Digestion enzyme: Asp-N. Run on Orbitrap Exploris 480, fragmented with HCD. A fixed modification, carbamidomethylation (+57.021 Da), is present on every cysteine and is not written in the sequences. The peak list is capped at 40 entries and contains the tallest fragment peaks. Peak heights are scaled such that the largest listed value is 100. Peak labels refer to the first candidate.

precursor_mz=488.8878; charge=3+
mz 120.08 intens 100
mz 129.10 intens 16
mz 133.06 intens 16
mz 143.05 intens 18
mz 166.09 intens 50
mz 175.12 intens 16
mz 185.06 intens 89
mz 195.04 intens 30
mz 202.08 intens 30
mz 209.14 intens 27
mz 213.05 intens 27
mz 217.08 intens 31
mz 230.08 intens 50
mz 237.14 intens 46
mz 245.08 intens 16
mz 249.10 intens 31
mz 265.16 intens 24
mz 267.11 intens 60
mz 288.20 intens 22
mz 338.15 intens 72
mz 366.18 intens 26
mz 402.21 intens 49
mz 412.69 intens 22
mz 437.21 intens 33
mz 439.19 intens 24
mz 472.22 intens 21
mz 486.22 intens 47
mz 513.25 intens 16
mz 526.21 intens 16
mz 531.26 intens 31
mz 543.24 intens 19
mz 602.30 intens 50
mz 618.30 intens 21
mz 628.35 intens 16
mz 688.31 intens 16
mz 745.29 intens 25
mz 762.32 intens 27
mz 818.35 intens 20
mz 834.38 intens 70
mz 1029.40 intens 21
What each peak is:
166.09 → y1 +F
265.16 → y2 +V
402.21 → y3 +H
531.26 → y4 +E
602.30 → y5 +A
618.30 → y10++
230.08 → b2 +DN
762.32 → b6
513.25 → y4-H2O
213.05 → b2-NH3
745.29 → b6-NH3
202.08 → a2
338.15 → internal AEH
366.18 → internal EHV
437.21 → internal AEHV
439.19 → internal TAEH
120.08 → imm. F
Best match: DNFRDNTAEHVF
Certainty: almost certain
Precursor error: -0.9 ppm
Bond coverage: 7 of 11
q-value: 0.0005
Residues whose order the peaks leave open: D1-N2, F3-N6